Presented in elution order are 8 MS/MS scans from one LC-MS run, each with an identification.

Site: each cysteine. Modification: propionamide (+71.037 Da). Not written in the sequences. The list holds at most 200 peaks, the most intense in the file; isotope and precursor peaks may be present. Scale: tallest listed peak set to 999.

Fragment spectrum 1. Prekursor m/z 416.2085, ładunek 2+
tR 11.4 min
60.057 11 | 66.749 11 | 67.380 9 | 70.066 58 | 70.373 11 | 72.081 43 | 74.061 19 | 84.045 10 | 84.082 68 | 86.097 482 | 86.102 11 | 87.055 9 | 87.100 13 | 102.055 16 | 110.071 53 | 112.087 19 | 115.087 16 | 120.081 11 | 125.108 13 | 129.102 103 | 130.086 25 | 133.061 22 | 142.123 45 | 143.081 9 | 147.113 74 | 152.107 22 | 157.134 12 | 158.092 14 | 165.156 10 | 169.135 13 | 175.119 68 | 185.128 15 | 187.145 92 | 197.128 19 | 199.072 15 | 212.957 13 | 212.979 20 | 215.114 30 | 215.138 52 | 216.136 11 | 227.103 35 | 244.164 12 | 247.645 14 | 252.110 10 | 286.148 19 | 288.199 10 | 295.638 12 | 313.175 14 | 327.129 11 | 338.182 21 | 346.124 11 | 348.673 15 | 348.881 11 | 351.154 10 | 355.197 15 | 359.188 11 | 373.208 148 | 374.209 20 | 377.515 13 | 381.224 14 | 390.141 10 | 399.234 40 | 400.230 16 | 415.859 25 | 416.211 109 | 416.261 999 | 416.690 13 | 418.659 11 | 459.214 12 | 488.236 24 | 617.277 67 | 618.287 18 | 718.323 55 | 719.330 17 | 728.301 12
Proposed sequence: LTEDPEK, probability 99%
Cleavages seen: 5 of 6
Order not shown by the fragments: P5-E6
Marked peaks: 147.113 y(1) | 373.208 y(3) | 488.236 y(4) | 617.277 y(5) | 718.323 y(6) | 215.138 b(2) | 459.214 b(4) | 129.102 y(1)-H2O | 130.086 y(1)-NH3 | 355.197 y(3)-H2O | 351.154 y(6)-NH3 2+ | 197.128 b(2)-H2O | 187.145 a(2) | 416.211 prec 2+ | 227.103 internal PE | 346.124 internal TED | 70.066 imm(P) | 74.061 imm(T) | 84.045 imm(E-H2O) | 84.082 imm(K-NH3) | 86.097 imm(L/I) | 102.055 imm(E) | 87.100 imm(L/I) M+1 | 374.209 y(3) M+1 | 719.330 y(6) M+1

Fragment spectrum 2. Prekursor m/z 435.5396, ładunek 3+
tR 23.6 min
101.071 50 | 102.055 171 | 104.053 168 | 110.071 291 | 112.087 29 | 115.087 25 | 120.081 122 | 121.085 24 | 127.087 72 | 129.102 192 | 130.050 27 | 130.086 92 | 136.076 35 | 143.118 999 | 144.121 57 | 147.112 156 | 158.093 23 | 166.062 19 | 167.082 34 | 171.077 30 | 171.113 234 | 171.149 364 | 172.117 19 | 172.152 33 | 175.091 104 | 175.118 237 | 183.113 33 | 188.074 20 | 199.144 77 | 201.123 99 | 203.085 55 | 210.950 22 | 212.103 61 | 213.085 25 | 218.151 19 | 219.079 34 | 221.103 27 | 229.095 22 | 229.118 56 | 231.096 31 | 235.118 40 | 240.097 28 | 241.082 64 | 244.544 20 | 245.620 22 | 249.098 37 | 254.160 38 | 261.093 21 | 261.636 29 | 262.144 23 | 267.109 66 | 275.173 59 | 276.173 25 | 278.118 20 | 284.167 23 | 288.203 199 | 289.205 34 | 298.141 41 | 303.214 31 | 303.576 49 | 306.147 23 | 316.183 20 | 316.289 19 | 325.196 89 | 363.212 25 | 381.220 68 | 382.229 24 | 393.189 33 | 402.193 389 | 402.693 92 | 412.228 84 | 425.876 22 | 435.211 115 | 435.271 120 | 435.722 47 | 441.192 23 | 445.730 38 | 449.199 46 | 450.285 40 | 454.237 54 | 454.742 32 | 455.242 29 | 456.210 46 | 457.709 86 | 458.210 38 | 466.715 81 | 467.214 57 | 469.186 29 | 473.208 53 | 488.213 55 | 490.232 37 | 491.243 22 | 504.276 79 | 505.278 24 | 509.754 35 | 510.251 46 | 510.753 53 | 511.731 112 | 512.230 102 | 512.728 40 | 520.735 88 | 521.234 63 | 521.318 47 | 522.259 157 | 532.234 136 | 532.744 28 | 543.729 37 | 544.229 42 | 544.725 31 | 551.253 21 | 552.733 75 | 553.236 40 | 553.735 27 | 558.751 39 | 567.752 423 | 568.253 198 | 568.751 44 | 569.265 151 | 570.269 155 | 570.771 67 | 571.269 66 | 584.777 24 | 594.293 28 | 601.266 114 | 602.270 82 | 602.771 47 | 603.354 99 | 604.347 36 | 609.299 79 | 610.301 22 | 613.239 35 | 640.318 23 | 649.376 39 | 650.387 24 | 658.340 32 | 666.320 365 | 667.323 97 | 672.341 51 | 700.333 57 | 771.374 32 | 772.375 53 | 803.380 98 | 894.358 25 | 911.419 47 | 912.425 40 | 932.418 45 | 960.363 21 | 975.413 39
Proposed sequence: GLAMEHGSPYSR, probability 99%
Cleavages seen: 8 of 11
Source protein: Plasmalemma vesicle associated protein (PLVAP, Q3ZC85)
Order not shown by the fragments: G1-L2, P9-S11
Marked peaks: 175.118 y(1) | 261.636 y(4) 2+ | 609.299 y(5) | 666.320 y(6) | 803.380 y(7) | 402.193 y(7) 2+ | 932.418 y(8) | 466.715 y(8) 2+ | 532.234 y(9) 2+ | 567.752 y(10) 2+ | 171.113 b(2) | 158.093 y(1)-NH3 | 393.189 y(7)-H2O 2+ | 457.709 y(8)-H2O 2+ | 558.751 y(10)-H2O 2+ | 143.118 a(2) | 175.091 internal AM-CO | 203.085 internal AM | 249.098 internal EH-H2O | 267.109 internal EH | 469.186 internal AMEH | 102.055 imm(E) | 104.053 imm(M) | 110.071 imm(H) | 112.087 imm(R-NH3) | 136.076 imm(Y) | 144.121 a(2) M+1 | 172.117 b(2) M+1 | 402.693 y(7) 2+ M+1 | 458.210 y(8)-H2O 2+ M+1 | 467.214 y(8) 2+ M+1 | 568.253 y(10) 2+ M+1 | 568.751 y(10) 2+ M+2 | 610.301 y(5) M+1 | 667.323 y(6) M+1
Probable second peptide in the scan: RPAEDMEEEQAFKR [z=4] - 254.160 b(2) | 303.214 y(2) | 325.196 b(3) | 450.285 y(3) | 454.237 b(4) | 521.318 y(4) | 569.265 b(5) | 649.376 y(5)

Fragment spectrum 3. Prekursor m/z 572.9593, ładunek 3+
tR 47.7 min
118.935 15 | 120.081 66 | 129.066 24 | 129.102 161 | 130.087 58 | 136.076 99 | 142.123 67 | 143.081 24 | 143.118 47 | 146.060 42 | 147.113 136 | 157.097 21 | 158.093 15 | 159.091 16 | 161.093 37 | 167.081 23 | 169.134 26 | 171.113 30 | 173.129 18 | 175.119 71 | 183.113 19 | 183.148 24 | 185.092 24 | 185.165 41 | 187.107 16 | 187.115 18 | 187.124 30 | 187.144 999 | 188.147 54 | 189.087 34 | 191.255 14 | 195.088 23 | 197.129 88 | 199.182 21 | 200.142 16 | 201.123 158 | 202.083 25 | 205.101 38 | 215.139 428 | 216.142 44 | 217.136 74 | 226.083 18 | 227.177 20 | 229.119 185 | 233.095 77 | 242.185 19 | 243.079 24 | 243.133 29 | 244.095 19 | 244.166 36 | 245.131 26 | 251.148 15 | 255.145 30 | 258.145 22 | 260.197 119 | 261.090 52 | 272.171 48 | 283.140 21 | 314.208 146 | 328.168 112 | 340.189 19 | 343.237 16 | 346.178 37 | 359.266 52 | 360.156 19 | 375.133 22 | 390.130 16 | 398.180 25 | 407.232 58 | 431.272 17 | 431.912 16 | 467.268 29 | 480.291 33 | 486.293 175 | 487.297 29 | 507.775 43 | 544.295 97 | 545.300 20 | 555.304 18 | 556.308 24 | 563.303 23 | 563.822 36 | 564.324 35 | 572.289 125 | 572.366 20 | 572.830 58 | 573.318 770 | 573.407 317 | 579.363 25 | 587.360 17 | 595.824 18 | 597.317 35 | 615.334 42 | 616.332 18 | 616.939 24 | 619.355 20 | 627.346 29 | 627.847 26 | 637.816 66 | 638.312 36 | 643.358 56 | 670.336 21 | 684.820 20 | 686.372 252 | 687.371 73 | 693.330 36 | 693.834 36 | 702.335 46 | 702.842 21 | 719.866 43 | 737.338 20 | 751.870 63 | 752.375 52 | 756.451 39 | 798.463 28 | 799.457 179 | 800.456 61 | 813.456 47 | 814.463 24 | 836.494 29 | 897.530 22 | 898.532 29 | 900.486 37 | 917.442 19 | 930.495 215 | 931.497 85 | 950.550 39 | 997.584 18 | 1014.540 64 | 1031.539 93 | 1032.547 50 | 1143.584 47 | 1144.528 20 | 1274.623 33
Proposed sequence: TIVEMENSGLVHM[Oxidation]LK, probability 99%
Cleavages seen: 11 of 14
Source protein: Cullin-3 (CUL3, A0AAA9T669)
Order not shown by the fragments: T1-I2, N7-G9
Marked peaks: 147.113 y(1) | 260.197 y(2) | 407.232 y(3) | 544.295 y(4) | 643.358 y(5) | 756.451 y(6) | 1014.540 y(9) | 507.775 y(9) 2+ | 1143.584 y(10) | 1274.623 y(11) | 637.816 y(11) 2+ | 702.335 y(12) 2+ | 751.870 y(13) 2+ | 215.139 b(2) | 314.208 b(3) | 129.102 y(1)-H2O | 130.087 y(1)-NH3 | 242.185 y(2)-H2O | 343.237 y(3)-CH4SO | 480.291 y(4)-CH4SO | 579.363 y(5)-CH4SO | 836.494 y(8)-CH4SO | 670.336 y(12)-CH4SO 2+ | 693.330 y(12)-H2O 2+ | 719.866 y(13)-CH4SO 2+ | 197.129 b(2)-H2O | 187.144 a(2) | 143.118 internal GL-CO | 171.113 internal GL | 201.123 internal VE-CO | 202.083 internal NS | 226.083 internal EN-H2O | 229.119 internal VE | 233.095 internal EM-CO | 243.079 internal EM-H2O | 244.095 internal EN | 258.145 internal SGL | 261.090 internal EM | 360.156 internal VEM | 375.133 internal MEN | 390.130 internal EME | 188.147 a(2) M+1 | 216.142 b(2) M+1 | 545.300 y(4) M+1 | 638.312 y(11) 2+ M+1 | 693.834 y(12)-H2O 2+ M+1 | 702.842 y(12) 2+ M+1 | 752.375 y(13) 2+ M+1

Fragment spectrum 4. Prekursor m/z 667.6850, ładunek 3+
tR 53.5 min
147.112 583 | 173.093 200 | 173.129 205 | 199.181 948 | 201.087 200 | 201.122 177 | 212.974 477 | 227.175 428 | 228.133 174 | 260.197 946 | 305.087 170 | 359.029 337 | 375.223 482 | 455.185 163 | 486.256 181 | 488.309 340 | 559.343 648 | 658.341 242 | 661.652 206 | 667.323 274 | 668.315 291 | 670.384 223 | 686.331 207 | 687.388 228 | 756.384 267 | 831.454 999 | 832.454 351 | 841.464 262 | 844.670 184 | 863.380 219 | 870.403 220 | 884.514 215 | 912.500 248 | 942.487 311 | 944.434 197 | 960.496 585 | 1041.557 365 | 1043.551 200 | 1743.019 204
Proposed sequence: ILEKVEEAEEGSQALDLK, probability 99%
Cleavages seen: 10 of 17
Source protein: A-kinase anchoring protein 12 (AKAP12, A0A3Q1MSB2)
Order not shown by the fragments: E3-E7, G11-Q13
Marked peaks: 147.112 y(1) | 260.197 y(2) | 375.223 y(3) | 488.309 y(4) | 559.343 y(5) | 831.454 y(8) | 960.496 y(9) | 227.175 b(2) | 841.464 b(7) | 912.500 b(8) | 942.487 y(9)-H2O | 199.181 a(2) | 173.093 internal EA-CO | 201.087 internal EA | 486.256 internal EKVE | 832.454 y(8) M+1

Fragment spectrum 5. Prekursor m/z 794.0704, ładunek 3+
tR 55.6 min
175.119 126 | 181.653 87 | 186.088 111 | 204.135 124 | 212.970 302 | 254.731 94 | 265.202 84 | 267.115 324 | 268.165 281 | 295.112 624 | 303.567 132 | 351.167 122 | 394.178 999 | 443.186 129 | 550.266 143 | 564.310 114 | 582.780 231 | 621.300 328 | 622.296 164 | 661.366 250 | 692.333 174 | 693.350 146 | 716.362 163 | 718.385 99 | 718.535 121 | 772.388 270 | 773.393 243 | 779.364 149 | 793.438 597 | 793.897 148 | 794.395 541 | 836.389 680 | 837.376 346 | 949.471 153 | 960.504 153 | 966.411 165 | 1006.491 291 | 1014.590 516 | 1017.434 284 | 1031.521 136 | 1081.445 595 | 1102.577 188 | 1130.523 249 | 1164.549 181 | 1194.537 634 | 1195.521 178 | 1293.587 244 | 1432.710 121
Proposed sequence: GPLPGPAAGLEAASGQGLGSAAAQM[Oxidation]GK, probability 99%
Cleavages seen: 14 of 26
Source protein: Pleckstrin homology and RhoGEF domain containing G3 (PLEKHG3, A0A3Q1LML1)
Order not shown by the fragments: G1-L3, P4-A8, L10-E11, S14-Q16, A23-Q24, G26-K27
Marked peaks: 204.135 y(2) | 351.167 y(3) | 550.266 y(5) | 621.300 y(6) | 692.333 y(7) | 779.364 y(8) | 836.389 y(9) | 949.471 y(10) | 1006.491 y(11) | 268.165 b(3) | 661.366 b(8) | 718.385 b(9) | 960.504 b(11) | 1102.577 b(13) | 772.388 y(9)-CH4SO | 773.393 y(9)-CH4SO M+1
Probable second peptide in the scan: M[Oxidation]FVLDEADEM[Oxidation]LSR [z=2] - 175.119 y(1) | 394.178 b(3) | 837.376 y(7) | 966.411 y(8) | 1081.445 y(9) | 1293.587 y(11)

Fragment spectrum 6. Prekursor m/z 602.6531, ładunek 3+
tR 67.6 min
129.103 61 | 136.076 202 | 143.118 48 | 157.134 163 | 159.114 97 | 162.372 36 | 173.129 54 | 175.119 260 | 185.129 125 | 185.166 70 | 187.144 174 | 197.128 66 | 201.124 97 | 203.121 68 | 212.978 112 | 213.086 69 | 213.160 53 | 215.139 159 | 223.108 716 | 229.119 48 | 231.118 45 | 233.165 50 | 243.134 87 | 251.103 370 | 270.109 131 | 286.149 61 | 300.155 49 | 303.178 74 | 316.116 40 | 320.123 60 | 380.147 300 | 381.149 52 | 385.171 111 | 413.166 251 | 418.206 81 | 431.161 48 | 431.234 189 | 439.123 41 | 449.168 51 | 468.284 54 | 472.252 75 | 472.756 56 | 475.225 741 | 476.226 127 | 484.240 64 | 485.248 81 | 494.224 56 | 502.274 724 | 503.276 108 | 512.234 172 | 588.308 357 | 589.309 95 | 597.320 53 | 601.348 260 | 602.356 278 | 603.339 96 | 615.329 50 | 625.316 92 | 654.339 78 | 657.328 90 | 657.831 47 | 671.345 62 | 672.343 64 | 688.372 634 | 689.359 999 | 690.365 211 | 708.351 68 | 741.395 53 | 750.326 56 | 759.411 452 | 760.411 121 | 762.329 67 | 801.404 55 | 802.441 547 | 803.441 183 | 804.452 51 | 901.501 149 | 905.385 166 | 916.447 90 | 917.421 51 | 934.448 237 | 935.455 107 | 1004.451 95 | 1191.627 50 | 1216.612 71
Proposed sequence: LATSLEGFDIASVAQQR, probability 99%
Cleavages seen: 9 of 16
Source protein: Perilipin (PLIN3, Q3SX32)
Order not shown by the fragments: L1-A2, T3-E6, G7-D9, S12-V13
Marked peaks: 175.119 y(1) | 303.178 y(2) | 431.234 y(3) | 502.274 y(4) | 688.372 y(6) | 759.411 y(7) | 1191.627 y(11) | 185.129 b(2) | 615.329 b(6) | 934.448 b(9) | 286.149 y(2)-NH3 | 485.248 y(4)-NH3 | 671.345 y(6)-NH3 | 741.395 y(7)-H2O | 468.284 b(5)-H2O | 597.320 b(6)-H2O | 654.339 b(7)-H2O | 801.404 b(8)-H2O | 916.447 b(9)-H2O | 157.134 a(2) | 300.155 internal LEG | 320.123 internal GFD | 449.168 internal EGFD | 503.276 y(4) M+1 | 760.411 y(7) M+1 | 935.455 b(9) M+1

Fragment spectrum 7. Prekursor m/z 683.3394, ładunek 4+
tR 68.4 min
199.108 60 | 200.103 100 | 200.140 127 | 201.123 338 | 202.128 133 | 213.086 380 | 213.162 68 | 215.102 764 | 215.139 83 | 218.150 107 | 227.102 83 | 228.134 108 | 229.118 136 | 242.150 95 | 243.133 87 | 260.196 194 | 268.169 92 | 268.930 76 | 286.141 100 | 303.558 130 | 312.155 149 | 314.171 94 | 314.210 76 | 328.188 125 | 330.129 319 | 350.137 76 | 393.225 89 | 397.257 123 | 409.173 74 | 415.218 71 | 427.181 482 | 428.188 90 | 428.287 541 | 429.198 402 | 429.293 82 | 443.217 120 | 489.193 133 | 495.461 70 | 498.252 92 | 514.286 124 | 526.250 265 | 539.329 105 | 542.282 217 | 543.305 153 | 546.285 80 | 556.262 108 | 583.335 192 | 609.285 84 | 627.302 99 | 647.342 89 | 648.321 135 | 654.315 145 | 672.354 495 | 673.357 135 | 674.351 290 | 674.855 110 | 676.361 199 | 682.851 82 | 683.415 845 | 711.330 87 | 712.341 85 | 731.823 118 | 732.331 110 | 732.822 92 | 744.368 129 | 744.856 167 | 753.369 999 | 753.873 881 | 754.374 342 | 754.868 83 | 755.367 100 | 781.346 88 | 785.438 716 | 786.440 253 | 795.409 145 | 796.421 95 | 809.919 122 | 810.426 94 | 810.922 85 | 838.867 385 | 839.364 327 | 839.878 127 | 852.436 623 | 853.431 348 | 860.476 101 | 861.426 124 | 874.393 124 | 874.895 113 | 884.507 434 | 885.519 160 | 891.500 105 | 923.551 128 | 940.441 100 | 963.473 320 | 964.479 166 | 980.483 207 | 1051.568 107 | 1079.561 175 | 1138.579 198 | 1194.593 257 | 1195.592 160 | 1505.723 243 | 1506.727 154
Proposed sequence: SPEELAQKYDDGEVDAVVLEDPLAK, probability 99%
Cleavages seen: 13 of 24
Source protein: Amine oxidase (AOC1, Q3MHQ1)
Order not shown by the fragments: S1-L5, K8-E13, P22-L23, A24-K25
Marked peaks: 218.150 y(2) | 428.287 y(4) | 543.305 y(5) | 672.354 y(6) | 785.438 y(7) | 393.225 y(7) 2+ | 884.507 y(8) | 556.262 b(5) | 627.302 b(6) | 755.367 b(7) | 731.823 b(13) 2+ | 781.346 b(14) 2+ | 838.867 b(15) 2+ | 874.393 b(16) 2+ | 200.140 y(2)-H2O | 201.123 y(2)-NH3 | 314.210 y(3)-NH3 | 609.285 b(6)-H2O | 286.141 a(3) | 443.217 internal EELA | 429.293 y(4) M+1 | 673.357 y(6) M+1 | 732.331 b(13) 2+ M+1 | 786.440 y(7) M+1 | 839.364 b(15) 2+ M+1 | 874.895 b(16) 2+ M+1
Probable second peptide in the scan: VDVDIPDVDVQGPDWHLK [z=3] - 215.102 b(2) | 260.196 y(2) | 314.171 b(3) | 397.257 y(3) | 429.198 b(4) | 542.282 b(5) | 583.335 y(4) | 852.436 y(7) | 853.431 b(8) | 1079.561 y(9) | 1194.593 y(10) | 1195.592 b(11)

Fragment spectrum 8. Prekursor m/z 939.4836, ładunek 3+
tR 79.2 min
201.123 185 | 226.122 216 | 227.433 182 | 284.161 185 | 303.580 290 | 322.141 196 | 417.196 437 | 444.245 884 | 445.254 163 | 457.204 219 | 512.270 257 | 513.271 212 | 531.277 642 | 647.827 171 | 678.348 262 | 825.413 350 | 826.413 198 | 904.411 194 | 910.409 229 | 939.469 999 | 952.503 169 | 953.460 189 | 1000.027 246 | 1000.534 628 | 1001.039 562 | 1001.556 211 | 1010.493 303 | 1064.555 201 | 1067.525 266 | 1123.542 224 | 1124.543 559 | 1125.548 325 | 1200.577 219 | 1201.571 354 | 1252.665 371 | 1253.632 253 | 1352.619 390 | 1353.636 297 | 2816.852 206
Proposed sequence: STLDIYGKINFLVNNGGGQFFSPAEK, probability 90%
Cleavages seen: 11 of 25
Source protein: Peroxisomal trans-2-enoyl-CoA reductase (PECR, A0AAA9TJG9)
Order not shown by the fragments: S1-D4, I5-F11, L12-V13, P23-K26
Marked peaks: 444.245 y(4) | 531.277 y(5) | 678.348 y(6) | 825.413 y(7) | 953.460 y(8) | 1010.493 y(9) | 1067.525 y(10) | 1124.543 y(11) | 1352.619 y(13) | 417.196 b(4) | 1252.665 b(11) | 284.161 b(3)-H2O | 512.270 b(5)-H2O | 826.413 y(7) M+1 | 1125.548 y(11) M+1

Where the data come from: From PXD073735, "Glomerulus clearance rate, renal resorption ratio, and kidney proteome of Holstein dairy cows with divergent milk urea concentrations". The sample was obtained from Bos taurus. The study asks why Holstein dairy cows with high milk urea concentrations have lower renal clearance of urea, uric acid and creatinine. It compares renal clearance and the kidney cortex and medulla proteome of 9 high-milk-urea cows with 9 low-milk-urea cows kept on the same diet. Recorded for this sample: strain: German Holstein; material: kidney cortex and medulla; medium: total mixed ration, 15% crude protein. The protease here was trypsin. These spectra were measured on Q Exactive HF.